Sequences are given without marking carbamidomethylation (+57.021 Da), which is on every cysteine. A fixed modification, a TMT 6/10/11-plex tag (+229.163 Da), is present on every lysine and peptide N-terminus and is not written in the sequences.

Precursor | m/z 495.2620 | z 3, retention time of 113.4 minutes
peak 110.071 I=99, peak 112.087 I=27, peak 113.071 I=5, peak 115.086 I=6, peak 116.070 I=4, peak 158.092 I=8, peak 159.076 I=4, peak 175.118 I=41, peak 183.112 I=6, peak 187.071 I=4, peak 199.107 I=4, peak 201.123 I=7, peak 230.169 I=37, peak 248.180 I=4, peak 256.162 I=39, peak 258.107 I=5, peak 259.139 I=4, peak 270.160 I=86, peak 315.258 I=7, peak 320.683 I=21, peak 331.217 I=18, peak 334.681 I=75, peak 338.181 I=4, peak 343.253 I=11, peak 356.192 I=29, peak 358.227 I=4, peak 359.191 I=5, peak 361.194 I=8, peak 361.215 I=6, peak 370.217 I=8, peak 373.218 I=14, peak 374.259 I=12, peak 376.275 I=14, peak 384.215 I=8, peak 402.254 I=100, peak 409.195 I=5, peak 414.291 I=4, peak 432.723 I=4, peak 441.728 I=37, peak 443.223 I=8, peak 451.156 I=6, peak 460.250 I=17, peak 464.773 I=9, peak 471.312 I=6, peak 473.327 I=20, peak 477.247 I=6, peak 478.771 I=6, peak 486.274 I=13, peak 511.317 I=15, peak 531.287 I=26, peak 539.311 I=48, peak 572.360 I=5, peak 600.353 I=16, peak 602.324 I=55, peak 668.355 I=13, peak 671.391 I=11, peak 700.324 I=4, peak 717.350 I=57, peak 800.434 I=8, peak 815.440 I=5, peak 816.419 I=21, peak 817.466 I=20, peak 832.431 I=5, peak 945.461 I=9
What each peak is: 402.254: b2, 110.071: imm(H), 270.160: b3(2+), 334.681: b4(2+), 717.350: y7, 602.324: y6, 539.311: b3, 175.118: y1, 441.728: b6(2+), 230.169: whole tag, 356.192: y3-NH3, 112.087: imm(R-NH3), 531.287: y5, 816.419: y8, 331.217: b1, 460.250: y4, 511.317: a3, 373.218: y3, 668.355: b4, 374.259: a2, 945.461: y9, 384.215: b5(2+), 158.092: y1-NH3, 443.223: y4-NH3, 477.247: b7(2+), 258.107: int(N[+0.9840]AA), 432.723: b6-H2O(2+), 199.107: int(PT), 700.324: y7-NH3, 187.071: int(N[+0.9840]A), 159.076: int(AS), 259.139: y2-NH3
Best candidate: TAHEVN[+0.9840]AASPTR
ID confidence: 99%
PTMs: deamidation on N6; Monoisotopic mass: 1482.7630 Da; Precursor mass error: +0.8 ppm; Explained intensity: 75%; Backbone bonds with an ion: 10 of 11; Precursor neutral mass: 1482.764 Da; Order taken from the database: P10-T11

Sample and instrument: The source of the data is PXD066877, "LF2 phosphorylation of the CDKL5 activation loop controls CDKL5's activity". Material from Chlamydomonas reinhardtii was analysed. The sample: method: TMT 6-plex, Q Exactive Plus. The digestion used trypsin. The peptide ions were fragmented by HCD.